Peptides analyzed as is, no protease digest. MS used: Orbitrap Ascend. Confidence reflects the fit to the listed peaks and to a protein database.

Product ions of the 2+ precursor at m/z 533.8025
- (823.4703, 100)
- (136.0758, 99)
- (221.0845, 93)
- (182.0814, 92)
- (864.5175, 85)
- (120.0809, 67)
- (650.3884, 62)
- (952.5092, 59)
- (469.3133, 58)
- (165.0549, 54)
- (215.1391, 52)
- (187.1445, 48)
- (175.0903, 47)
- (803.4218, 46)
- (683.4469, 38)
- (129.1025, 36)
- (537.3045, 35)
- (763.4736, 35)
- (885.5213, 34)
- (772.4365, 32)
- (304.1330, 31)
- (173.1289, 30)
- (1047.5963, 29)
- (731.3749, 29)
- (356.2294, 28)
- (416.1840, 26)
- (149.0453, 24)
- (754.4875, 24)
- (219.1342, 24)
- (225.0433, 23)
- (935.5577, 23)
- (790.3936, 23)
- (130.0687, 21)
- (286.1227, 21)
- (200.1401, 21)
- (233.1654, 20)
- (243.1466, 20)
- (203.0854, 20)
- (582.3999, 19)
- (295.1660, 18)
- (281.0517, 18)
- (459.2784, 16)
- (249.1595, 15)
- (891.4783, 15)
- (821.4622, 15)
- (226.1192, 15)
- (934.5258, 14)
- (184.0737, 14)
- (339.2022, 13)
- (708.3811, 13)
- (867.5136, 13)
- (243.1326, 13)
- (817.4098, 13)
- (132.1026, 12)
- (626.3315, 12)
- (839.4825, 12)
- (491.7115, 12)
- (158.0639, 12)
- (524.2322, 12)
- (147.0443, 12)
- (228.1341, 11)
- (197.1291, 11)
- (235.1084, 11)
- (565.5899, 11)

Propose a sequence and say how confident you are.
MATLLNKLY [near certain, 99%]

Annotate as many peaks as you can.
  136.0758 Y immonium
  182.0814 y1
  864.5175 y7
  650.3884 y5
  469.3133 int(LLNK)
  175.0903 a2
  537.3045 y4
  763.4736 y6
  885.5213 b8
  772.4365 b7
  304.1330 b3
  356.2294 int(LNK)
  935.5577 y8
  286.1227 b3-18
  203.0854 b2
  295.1660 y2
  459.2784 y8-18^2
  867.5136 b8-18
  626.3315 b6-18

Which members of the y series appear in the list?
y1, y2, y4, y5, y6, y7 and y8.